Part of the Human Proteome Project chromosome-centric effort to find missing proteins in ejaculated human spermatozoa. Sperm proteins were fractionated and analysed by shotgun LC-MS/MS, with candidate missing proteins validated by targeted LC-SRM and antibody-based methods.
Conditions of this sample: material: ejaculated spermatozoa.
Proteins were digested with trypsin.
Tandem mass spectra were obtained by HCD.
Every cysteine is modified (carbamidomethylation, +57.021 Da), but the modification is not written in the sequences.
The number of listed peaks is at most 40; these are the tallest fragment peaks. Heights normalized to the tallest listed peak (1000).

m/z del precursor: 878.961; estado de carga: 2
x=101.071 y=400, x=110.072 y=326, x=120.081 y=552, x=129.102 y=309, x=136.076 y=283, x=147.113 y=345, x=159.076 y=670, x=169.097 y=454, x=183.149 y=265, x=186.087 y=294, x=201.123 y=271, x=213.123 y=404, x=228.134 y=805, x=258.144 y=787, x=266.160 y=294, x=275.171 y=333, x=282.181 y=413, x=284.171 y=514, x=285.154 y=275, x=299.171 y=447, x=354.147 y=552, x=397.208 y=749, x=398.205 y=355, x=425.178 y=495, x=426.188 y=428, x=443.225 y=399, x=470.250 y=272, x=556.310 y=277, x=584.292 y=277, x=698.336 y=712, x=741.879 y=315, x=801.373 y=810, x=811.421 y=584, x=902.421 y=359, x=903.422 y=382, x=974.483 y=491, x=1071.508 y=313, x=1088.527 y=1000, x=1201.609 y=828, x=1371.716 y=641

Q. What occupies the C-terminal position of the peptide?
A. Residue: lysine (K).

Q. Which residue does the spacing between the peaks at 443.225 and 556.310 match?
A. The two peaks differ by 113.085; this matches leucine or isoleucine (L/I), residue mass 113.084.

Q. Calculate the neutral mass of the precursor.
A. M = (m/z − 1.00728) × 2 = 1755.907 Da.

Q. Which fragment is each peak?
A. 101.071 (Imm-Q), 110.072 (Imm-H), 129.102 (y1-H2O), 136.076 (Imm-Y), 147.113 (y1), 159.076 (b2), 186.087 (int. QG), 228.134 (int. VQ), 258.144 (b3), 266.160 (y2-H2O), 284.171 (y2), 285.154 (int. VQG), 299.171 (int. AVQ), 443.225 (b5), 470.250 (y3), 556.310 (b6), 584.292 (y4), 698.336 (y5), 741.879 (y12-NH3^2), 811.421 (y6), 974.483 (y7), 1071.508 (y8-NH3), 1088.527 (y8), 1201.609 (y9), 1371.716 (y11)

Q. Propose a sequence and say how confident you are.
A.
1. SAVQGLLNYINNWHK	0.99

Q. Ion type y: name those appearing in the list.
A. y1, y2, y3, y4, y5, y6, y7, y8, y9 and y11.